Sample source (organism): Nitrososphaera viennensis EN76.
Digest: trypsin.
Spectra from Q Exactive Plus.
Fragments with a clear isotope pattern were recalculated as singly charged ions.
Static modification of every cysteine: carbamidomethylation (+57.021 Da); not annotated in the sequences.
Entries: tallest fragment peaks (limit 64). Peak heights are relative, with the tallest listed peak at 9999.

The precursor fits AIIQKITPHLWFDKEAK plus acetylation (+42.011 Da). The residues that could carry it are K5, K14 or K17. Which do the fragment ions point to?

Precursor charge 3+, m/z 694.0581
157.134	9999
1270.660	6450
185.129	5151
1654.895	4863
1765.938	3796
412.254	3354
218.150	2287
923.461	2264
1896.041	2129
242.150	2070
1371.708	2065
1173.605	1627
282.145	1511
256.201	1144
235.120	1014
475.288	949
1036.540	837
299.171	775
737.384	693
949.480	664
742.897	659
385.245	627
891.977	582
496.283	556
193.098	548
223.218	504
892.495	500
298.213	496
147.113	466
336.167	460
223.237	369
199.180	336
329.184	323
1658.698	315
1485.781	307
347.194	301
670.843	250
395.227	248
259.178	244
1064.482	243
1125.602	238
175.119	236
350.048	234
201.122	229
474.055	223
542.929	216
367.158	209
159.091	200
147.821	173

The ions y7 at 923.461, y10 at 1270.660 and y11 at 1371.708 fit K5 and not K14. When tested against y2 at 218.150, y7 at 923.461 and y10 at 1270.660, the placement at K5 holds and the placement at K17 does not. Answer: K5 (AIIQK(ac)ITPHLWFDKEAK).

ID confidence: 0.90
Assigned peaks:
m/z 147.113: y1
m/z 218.150: y2
m/z 347.194: y3
m/z 475.288: y4
m/z 737.384: y6
m/z 923.461: y7
m/z 1036.540: y8
m/z 1173.605: y9
m/z 1270.660: y10
m/z 1371.708: y11
m/z 742.897: y12++
m/z 1654.895: y13
m/z 891.977: y14++
m/z 1896.041: y15
m/z 185.129: b2
m/z 298.213: b3
m/z 201.122: y2-NH3
m/z 329.184: y3-H2O
m/z 1765.938: y14-NH3
m/z 157.134: a2
m/z 235.120: int(PH)
m/z 242.150: int(IQ)
m/z 299.171: int(QK(ac))
m/z 336.167: int(TPH)
m/z 385.245: int(K(ac)IT)
m/z 412.254: int(IQK(ac))
m/z 159.091: immonium W